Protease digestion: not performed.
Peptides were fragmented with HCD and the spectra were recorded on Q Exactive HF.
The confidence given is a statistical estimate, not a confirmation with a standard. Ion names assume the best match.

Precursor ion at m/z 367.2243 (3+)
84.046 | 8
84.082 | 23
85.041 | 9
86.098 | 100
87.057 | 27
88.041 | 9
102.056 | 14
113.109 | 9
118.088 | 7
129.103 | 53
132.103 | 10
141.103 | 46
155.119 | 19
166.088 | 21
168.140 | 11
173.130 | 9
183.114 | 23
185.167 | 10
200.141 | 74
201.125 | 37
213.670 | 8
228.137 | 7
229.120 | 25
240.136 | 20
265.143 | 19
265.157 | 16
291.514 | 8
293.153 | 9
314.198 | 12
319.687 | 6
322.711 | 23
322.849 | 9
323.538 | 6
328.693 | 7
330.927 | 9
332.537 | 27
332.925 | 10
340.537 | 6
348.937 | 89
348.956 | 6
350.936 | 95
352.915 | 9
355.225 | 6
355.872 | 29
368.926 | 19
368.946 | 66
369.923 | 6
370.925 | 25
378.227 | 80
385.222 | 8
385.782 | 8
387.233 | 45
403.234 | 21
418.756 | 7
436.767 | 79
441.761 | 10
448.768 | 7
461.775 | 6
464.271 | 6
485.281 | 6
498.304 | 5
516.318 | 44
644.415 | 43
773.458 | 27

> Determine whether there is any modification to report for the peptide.
No modifications to list.

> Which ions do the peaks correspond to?
118.088 y1 | 403.234 y3 | 516.318 y4 | 644.415 y5 | 322.711 y5^2+ | 773.458 y6 | 387.233 y6^2+ | 436.767 y7^2+ | 291.514 y7^3+ | 228.137 b2 | 229.120 y2-H2O | 385.222 y3-H2O | 498.304 y4-H2O | 314.198 y5-NH3^2+ | 378.227 y6-H2O^2+ | 418.756 b7-NH3^2+ | 87.057 a1 | 200.141 a2 | 84.046 immonium E-H2O | 84.082 immonium K-NH3 | 86.098 immonium L/I | 102.056 immonium E

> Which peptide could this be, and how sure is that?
{"NIVEKLREV": "very high, 99%"}